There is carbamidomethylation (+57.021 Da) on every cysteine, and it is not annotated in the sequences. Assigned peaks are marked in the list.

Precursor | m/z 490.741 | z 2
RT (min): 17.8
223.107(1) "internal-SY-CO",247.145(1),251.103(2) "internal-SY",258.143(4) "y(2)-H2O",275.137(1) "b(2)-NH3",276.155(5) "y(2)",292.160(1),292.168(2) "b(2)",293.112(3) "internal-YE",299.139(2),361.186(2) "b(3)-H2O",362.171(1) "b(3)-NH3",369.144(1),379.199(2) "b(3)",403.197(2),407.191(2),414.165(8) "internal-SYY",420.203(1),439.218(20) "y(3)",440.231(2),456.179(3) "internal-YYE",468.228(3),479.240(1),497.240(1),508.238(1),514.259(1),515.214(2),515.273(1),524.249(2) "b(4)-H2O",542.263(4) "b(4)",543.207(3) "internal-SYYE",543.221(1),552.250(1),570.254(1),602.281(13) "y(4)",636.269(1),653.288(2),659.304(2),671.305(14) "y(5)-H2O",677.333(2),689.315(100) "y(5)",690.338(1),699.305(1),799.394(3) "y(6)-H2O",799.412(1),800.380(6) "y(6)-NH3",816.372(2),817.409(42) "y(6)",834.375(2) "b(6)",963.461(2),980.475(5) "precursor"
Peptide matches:
#1 YKSYYEK | 99%
PTMs: none
Calculated monoisotopic mass: 979.4651 Da
Matched intensity: 86%
Bond coverage: 6 of 6
Protein match: T9SS C-terminal target domain-containing protein (D1632_09290, A0A3M7LDS2)
Location: 525-531
Protein's organism: Chryseobacterium nematophagum

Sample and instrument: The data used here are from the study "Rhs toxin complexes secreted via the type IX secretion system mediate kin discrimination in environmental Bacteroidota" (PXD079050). The sample comes from Chryseobacterium nematophagum. Sample details: material: culture supernatant (secreted proteins); genotype: wild type; time: overnight culture; extract: TCA precipitation. Proteolytic enzyme: trypsin. Measured on timsTOF HT.